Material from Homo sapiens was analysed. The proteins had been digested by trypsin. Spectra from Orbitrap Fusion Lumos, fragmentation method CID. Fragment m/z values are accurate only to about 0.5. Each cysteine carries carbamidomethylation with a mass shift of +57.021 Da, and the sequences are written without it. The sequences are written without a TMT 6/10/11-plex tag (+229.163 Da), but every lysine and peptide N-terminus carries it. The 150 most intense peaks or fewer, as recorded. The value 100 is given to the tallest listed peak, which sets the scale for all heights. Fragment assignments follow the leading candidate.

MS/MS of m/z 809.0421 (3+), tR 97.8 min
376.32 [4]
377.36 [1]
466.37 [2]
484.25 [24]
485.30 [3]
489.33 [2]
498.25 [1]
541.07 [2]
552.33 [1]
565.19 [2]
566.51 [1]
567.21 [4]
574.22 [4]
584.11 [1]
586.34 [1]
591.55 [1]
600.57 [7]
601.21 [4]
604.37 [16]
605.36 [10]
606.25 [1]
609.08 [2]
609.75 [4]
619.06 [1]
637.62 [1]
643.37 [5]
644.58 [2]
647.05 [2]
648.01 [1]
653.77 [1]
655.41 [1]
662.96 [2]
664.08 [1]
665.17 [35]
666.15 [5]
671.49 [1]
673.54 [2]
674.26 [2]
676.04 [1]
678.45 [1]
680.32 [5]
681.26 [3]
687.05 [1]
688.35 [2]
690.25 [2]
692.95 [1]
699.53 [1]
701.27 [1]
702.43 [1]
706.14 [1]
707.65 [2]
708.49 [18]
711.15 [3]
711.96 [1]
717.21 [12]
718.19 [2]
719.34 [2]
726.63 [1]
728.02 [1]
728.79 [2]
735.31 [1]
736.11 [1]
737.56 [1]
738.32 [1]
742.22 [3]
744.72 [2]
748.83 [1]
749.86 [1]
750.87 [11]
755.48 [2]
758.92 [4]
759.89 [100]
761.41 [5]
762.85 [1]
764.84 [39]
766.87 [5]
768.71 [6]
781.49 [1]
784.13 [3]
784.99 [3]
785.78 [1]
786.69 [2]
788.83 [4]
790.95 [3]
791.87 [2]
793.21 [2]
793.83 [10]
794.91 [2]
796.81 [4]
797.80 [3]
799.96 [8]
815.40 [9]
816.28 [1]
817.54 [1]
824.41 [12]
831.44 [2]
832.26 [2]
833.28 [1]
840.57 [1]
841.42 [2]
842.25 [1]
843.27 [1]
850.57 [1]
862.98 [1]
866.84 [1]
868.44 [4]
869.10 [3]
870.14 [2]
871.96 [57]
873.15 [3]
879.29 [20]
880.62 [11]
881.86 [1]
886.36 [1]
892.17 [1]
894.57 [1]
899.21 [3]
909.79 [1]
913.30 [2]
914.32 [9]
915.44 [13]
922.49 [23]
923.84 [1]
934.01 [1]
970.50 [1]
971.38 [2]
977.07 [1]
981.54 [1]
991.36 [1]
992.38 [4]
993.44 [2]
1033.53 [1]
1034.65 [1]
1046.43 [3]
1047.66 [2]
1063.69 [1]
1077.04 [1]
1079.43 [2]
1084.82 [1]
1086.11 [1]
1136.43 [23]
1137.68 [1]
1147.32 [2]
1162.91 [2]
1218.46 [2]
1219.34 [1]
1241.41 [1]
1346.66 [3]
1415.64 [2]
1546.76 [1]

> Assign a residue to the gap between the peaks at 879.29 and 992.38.
Gap of 113.09 observed, consistent with residue mass 113.08 for leucine or isoleucine (L/I).

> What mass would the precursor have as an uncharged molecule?
Evaluating 3 × (m/z − 1.00728) gives 2424.104 Da.

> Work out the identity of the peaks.
484.25: y4
665.17: y5
879.29: y7
992.38: y8
1079.43: y9
604.37: y10++
899.21: b5
1046.43: b6
1218.46: b8
1346.66: b9
717.21: b10++
824.41: b12++
880.62: b13++
567.21: y5-H3PO4
680.32: y6-H3PO4
708.49: b10-H2O++
764.84: b11-H2O++
815.40: b12-H2O++
871.96: b13-H2O++
922.49: b14-H3PO4++
485.30: y4 13C
666.15: y5 13C
993.44: y8 13C
1219.34: b8 13C

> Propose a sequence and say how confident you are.
YFDDEFTAQSITIT(+79.97)PPDR
Reliability: high, 98%

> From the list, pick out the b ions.
b5, b6, b8, b9, b10, b12 and b13.

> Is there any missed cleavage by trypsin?
None present.

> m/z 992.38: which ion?
The m/z 992.38 peak is y8, meaning the last 8 residues (ITITPPDR), charge 1+.

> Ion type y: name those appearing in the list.
y4, y5, y7, y8, y9 and y10.